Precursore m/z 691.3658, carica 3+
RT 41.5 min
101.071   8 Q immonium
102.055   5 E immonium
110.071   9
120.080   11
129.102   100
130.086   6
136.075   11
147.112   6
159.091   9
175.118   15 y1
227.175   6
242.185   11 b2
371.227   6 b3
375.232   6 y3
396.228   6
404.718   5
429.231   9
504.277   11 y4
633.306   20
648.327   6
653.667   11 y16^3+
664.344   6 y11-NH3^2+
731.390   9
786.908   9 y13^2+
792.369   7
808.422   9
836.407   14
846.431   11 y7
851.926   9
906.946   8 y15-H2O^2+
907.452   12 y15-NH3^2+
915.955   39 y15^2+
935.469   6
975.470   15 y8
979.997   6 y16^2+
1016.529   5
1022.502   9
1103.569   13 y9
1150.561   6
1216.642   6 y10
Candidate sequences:
  LKEEIDQLKEDNIELSR (0.99)
Cleavages seen: 11 of 16
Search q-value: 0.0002
Protein: Major antigen-like (LOC116302482, A0A6P8ILJ0)
Precursor neutral mass: 2071.076 Da
Stretches of unproven order: I5-Q7, D11-I13, L15-S16

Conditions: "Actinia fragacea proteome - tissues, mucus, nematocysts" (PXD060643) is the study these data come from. This sample is of Actinia fragacea origin. Conditions of this sample: extract: SDT buffer protein extract, trypsin digest. The peptides result from digestion with trypsin. These spectra were measured on Q Exactive HF.